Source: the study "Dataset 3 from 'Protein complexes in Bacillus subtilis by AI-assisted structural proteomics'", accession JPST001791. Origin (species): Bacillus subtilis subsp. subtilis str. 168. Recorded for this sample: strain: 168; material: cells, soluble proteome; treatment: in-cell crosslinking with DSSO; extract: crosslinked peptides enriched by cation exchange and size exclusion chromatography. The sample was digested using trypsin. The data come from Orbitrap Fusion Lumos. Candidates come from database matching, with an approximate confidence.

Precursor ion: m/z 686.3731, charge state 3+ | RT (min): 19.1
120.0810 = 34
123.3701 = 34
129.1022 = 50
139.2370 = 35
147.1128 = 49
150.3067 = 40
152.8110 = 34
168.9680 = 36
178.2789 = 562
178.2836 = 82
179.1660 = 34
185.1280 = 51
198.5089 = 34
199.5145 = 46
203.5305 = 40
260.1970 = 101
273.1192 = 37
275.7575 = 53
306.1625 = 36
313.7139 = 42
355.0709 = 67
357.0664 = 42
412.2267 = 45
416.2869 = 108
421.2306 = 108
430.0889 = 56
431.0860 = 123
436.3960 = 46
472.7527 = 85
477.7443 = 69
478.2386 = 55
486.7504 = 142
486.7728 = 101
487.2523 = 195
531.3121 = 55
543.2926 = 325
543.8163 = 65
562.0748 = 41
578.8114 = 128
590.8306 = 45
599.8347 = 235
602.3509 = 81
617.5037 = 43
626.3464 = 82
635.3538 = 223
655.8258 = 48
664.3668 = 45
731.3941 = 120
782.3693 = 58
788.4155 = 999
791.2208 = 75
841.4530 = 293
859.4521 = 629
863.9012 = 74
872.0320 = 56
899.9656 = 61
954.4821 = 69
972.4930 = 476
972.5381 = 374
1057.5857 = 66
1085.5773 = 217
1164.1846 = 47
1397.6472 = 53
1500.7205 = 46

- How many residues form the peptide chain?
  A total of 20 residues.

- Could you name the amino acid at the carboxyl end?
  K, lysine.

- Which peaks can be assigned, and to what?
  788.42 = y8, 859.45 = y9, 972.49 = b9, 972.54 = y10, 543.29 = b10(2+), 841.45 = b8, 599.83 = b11(2+), 635.35 = b12(2+), 1085.58 = b10, 486.75 = b9(2+), 731.39 = y7, 416.29 = y4, 421.23 = b8(2+), 486.77 = y10(2+), 260.20 = y2, 626.35 = b12-H2O(2+), 602.35 = y6, 954.48 = b9-H2O, 477.74 = b9-H2O(2+), 1057.59 = a10, 478.24 = b9-NH3(2+), 531.31 = y5, 185.13 = int. LA, 129.10 = y1-H2O, 147.11 = y1, 590.83 = b11-H2O(2+), 412.23 = b8-H2O(2+), 273.12 = int. SQG

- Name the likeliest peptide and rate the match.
  LRGELSQGMILAGEADGVLK - almost certain, 99%

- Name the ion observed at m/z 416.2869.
  At m/z 416.2869: y4, corresponding to the last 4 residues (GVLK), charge 1+.

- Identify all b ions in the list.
  b8, b9, b10, b11 and b12.

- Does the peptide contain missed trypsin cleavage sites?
  1 found, after R2.

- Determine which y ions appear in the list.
  y1, y2, y4, y5, y6, y7, y8, y9 and y10.